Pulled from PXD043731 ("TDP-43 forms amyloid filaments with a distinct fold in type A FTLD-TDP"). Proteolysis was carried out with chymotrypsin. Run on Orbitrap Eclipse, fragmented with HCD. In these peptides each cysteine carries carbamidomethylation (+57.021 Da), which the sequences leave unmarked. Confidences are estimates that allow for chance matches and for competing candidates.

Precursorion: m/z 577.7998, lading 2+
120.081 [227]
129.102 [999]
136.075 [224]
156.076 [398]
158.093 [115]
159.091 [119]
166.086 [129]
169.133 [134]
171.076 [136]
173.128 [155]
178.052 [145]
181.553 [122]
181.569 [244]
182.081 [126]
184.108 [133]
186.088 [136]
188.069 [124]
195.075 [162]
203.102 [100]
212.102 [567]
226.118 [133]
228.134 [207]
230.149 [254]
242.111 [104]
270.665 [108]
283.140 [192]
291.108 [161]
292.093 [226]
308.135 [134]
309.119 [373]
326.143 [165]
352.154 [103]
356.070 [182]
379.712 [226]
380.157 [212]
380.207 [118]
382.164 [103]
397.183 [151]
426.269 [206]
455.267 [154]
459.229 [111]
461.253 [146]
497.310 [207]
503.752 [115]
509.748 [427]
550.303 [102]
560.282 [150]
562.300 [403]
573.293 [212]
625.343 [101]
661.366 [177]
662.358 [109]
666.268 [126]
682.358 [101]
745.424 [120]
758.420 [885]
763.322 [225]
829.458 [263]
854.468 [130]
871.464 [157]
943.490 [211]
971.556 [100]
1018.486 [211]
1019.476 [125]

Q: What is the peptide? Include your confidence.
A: NPNAPVTKAGW - firm

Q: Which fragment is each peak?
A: 159.09: immonium W, 184.11: a2, 195.08: b2-NH3, 212.10: b2, 283.14: internal PNA, 308.14: b3-H2O, 309.12: b3-NH3, 326.14: b3, 379.71: y7 2+, 380.16: b4-NH3, 397.18: b4, 426.27: internal PVTK, 461.25: y4, 497.31: internal PVTKA, 562.30: y5, 661.37: y6, 758.42: y7, 829.46: y8, 943.49: y9

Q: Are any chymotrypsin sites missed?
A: No.